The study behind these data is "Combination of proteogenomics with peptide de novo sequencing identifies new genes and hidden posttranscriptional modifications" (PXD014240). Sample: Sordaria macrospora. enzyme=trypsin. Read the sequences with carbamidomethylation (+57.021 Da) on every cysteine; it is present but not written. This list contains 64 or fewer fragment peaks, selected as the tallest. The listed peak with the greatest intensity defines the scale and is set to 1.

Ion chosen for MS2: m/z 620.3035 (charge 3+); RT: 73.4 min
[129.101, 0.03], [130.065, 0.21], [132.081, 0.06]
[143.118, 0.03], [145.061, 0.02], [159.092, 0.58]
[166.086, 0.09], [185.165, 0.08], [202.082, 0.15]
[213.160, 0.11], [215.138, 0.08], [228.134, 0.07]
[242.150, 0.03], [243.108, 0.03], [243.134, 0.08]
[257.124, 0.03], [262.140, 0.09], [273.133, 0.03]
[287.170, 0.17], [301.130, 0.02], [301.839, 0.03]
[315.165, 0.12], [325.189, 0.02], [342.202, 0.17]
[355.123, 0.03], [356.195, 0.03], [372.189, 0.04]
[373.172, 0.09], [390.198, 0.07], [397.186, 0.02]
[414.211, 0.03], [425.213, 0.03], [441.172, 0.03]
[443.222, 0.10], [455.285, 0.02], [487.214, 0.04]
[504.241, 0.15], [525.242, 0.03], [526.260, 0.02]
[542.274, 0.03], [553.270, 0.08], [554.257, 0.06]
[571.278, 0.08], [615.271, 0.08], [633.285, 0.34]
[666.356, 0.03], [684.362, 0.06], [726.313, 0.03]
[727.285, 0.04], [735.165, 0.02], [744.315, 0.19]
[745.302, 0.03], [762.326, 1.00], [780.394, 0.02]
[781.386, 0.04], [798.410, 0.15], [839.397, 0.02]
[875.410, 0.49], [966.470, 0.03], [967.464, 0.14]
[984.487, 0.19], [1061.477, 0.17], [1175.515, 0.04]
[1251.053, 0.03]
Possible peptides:
#1 SGGLQGALNWLEENQDK [99%]
Theoretical neutral mass: 1857.8857 Da
Share of listed intensity explained: 81%
Backbone bonds with an ion: 13 of 16
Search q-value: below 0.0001
Order taken from the database: S1-G2, G6-A7, D16-K17
Fragment assignments: 129.10: y(1)-H2O, 145.06: b(2), 159.09: imm W, 202.08: b(3), 215.14: internal LE-CO, 228.13: internal LN, 242.15: internal LQ, 243.11: internal NQ, 243.13: internal LE, 257.12: internal QGA, 262.14: y(2), 273.13: internal NW-CO, 287.17: a(4), 301.13: internal NW, 315.17: b(4), 372.19: y(3)-H2O, 373.17: y(3)-NH3, 390.20: y(3), 414.21: internal LNW, 425.21: b(5)-H2O, 443.22: b(5), 487.21: y(4)-NH3, 504.24: y(4), 553.27: b(7)-H2O, 554.26: b(7)-NH3, 571.28: b(7), 615.27: y(5)-H2O, 633.29: y(5), 666.36: b(8)-H2O, 684.36: b(8), 744.32: y(6)-H2O, 745.30: y(6)-NH3, 762.33: y(6), 780.39: b(9)-H2O, 781.39: b(9)-NH3, 798.41: b(9), 875.41: y(7), 966.47: b(10)-H2O, 967.46: b(10)-NH3, 984.49: b(10), 1061.48: y(8)